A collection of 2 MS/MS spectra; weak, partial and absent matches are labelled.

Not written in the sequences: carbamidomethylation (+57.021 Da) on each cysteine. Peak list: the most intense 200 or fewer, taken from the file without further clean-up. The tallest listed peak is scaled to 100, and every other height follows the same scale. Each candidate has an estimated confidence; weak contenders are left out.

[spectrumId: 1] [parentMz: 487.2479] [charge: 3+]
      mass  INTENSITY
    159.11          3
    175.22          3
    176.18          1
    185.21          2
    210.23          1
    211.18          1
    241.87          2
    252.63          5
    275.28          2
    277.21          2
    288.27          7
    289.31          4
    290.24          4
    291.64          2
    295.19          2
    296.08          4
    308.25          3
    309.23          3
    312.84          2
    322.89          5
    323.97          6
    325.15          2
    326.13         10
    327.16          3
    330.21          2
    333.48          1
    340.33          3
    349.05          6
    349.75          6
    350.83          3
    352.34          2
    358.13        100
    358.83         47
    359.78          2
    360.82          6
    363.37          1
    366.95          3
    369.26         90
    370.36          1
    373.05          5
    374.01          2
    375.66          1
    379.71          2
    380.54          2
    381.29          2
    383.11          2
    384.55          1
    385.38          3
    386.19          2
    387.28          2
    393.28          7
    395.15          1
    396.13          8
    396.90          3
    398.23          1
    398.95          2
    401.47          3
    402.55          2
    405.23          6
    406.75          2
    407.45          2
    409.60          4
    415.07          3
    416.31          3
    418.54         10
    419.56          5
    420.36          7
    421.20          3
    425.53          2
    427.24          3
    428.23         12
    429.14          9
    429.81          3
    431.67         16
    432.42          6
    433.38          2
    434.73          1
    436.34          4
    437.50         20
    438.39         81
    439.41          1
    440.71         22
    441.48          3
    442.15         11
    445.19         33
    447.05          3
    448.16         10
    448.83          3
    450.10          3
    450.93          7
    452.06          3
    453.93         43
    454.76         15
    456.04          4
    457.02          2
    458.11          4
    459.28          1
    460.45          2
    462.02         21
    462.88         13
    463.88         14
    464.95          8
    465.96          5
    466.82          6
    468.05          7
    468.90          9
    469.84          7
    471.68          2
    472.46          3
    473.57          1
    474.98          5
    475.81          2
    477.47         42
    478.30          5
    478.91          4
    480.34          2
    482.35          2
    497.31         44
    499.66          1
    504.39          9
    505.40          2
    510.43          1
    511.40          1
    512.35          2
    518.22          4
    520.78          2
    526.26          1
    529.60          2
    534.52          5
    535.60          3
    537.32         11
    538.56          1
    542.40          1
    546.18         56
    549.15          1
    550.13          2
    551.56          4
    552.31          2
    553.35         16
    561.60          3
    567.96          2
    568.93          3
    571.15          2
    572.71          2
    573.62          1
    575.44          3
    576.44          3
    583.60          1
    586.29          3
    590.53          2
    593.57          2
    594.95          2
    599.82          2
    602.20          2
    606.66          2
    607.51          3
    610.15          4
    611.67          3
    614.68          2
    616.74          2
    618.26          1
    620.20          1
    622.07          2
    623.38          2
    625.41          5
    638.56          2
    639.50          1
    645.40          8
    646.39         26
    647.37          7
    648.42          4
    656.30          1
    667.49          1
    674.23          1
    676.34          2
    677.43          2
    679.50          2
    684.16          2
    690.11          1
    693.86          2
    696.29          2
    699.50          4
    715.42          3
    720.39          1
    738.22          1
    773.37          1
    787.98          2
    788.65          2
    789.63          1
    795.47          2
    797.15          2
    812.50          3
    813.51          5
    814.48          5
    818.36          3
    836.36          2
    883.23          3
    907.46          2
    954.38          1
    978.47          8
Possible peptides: {"S[Phospho]PKPSSATAALPPR": "probable"}
Precursor mass error: -0.9 ppm; Share of listed intensity explained: 25%
Interpreted peaks:
369.26 y3
482.35 y4
553.35 y5
442.15 y9 2+
431.67 y13 3+
836.36 b8
418.54 b8 2+
907.46 b9
978.47 b10
295.19 b3-H3PO4
445.19 b9-H2O 2+
440.71 b10-H3PO4 2+
497.31 b11-H3PO4 2+
537.32 b11-H2O 2+
546.18 b11 2+ or b12-H3PO4 2+
370.36 y3 13C

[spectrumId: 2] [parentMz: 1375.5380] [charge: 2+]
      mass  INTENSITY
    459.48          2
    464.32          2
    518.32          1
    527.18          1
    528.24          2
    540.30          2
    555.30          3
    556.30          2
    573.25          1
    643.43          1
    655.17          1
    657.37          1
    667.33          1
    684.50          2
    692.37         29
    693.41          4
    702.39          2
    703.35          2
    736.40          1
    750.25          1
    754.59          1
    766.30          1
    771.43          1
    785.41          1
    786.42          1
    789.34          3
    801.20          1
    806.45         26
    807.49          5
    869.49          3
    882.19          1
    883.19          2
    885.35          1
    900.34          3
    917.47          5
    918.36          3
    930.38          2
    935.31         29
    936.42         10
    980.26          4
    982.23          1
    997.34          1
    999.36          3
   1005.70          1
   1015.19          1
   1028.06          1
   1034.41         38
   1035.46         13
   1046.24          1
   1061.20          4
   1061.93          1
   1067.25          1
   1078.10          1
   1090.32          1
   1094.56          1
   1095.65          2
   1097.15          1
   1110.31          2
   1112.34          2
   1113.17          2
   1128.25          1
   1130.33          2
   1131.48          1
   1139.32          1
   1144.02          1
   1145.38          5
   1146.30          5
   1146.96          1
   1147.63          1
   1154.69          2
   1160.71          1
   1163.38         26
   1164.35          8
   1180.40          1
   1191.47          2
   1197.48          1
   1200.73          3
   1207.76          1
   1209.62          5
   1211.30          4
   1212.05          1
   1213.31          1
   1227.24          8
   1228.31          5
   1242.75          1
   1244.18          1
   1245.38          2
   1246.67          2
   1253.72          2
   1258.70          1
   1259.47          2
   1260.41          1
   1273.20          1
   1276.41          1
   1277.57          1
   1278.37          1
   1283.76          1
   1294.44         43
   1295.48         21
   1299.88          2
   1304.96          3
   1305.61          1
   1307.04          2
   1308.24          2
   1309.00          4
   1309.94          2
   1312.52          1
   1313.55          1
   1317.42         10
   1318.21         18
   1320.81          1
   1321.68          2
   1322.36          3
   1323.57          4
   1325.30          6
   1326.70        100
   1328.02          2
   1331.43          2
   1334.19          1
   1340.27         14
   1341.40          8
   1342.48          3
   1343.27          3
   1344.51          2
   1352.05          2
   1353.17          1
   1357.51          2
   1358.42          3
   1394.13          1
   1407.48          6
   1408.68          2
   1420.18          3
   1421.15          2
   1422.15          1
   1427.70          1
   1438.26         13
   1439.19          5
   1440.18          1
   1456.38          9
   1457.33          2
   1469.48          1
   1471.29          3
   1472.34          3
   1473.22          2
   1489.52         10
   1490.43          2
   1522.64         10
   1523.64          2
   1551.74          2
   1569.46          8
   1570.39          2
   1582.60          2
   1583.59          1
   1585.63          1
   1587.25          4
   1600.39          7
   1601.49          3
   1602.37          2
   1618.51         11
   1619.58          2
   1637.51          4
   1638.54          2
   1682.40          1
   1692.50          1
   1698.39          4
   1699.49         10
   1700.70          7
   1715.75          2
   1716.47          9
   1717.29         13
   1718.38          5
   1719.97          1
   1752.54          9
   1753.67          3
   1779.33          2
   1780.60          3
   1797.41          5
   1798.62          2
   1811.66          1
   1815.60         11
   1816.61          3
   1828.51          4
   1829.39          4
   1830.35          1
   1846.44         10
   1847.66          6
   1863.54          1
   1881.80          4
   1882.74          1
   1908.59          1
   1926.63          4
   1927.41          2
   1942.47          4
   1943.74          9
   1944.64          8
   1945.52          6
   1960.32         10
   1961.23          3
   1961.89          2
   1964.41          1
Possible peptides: {"ETENVES[Phospho]EDDDIMEVENPMMVSK": "favoured", "ET[Phospho]ENVESEDDDIMEVENPMMVSK": "outside chance"}
Interpreted peaks under the best match:
692.37 y6
806.45 y7
935.31 y8
1034.41 y9
1163.38 y10
1294.44 y11
1407.48 y12
1522.64 y13
1752.54 y15
1881.80 y16
1228.31 b10
1343.27 b11
1456.38 b12
1716.47 b14
1815.60 b15
789.34 y7-NH3
1145.38 y10-H2O
900.34 b8-H3PO4
980.26 b8-H2O
1130.33 b10-H3PO4
1211.30 b10-NH3
1245.38 b11-H3PO4
1325.30 b11-H2O
1358.42 b12-H3PO4
1438.26 b12-H2O
1489.52 b13-H3PO4
1569.46 b13-H2O
1618.51 b14-H3PO4
1698.39 b14-H2O
1699.49 b14-NH3
1926.63 b16-H2O
1326.70 precursor-H3PO4 2+
693.41 y6 13C
807.49 y7 13C
936.42 y8 13C
1035.46 y9 13C
1131.48 b10-H3PO4 13C
1164.35 y10 13C
1295.48 y11 13C
1408.68 y12 13C
1439.19 b12-H2O 13C
1457.33 b12 13C
1490.43 b13-H3PO4 13C
1523.64 y13 13C
1753.67 y15 13C
1816.61 b15 13C
1882.74 y16 13C

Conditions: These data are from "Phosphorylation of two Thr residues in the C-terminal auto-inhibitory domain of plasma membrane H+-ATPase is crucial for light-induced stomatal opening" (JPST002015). Organism(s): Arabidopsis thaliana. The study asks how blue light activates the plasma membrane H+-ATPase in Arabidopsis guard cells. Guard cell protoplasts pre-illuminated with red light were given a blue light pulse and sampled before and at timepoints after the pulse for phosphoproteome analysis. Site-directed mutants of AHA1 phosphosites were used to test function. Enzyme: trypsin. What were the spectra measured on? LTQ Orbitrap. Fragment tolerance: 0.5 m/z.